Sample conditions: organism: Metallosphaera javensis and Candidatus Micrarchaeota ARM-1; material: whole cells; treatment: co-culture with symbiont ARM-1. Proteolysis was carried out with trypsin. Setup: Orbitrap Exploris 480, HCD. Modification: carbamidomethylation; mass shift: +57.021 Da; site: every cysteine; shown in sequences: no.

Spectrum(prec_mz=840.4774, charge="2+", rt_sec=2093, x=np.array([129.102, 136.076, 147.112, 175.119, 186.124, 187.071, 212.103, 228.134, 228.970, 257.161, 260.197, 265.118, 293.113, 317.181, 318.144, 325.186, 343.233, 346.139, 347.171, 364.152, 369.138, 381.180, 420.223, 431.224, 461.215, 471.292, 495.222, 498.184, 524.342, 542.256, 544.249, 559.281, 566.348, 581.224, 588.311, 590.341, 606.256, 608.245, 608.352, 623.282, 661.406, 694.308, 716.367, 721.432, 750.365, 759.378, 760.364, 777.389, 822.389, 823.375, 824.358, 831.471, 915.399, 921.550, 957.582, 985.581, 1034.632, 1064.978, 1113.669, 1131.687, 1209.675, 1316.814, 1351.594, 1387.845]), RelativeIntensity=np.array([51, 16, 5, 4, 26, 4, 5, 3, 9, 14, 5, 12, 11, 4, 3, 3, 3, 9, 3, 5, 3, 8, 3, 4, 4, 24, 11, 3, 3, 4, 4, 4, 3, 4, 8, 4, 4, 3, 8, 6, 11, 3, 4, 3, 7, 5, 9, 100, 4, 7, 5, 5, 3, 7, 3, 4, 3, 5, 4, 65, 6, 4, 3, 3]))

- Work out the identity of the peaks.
  147.11 y1, 260.20 y2, 471.29 y4, 608.35 y5, 721.43 y6, 921.55 y8, 1034.63 y9, 1131.69 y10, 566.35 y10(2+), 1316.81 y12, 1387.85 y13, 293.11 b2, 364.15 b3, 1209.68 b11, 129.10 y1-H2O, 1113.67 y10-H2O, 346.14 b3-H2O, 265.12 a2, 831.47 p-H2O(2+), 257.16 AGK internal, 325.19 PNL internal, 420.22 YAGK internal, 524.34 PISLI internal, 661.41 PISLIH internal, 136.08 imm Y

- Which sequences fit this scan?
  EYAGKPISLIHPNLK 99%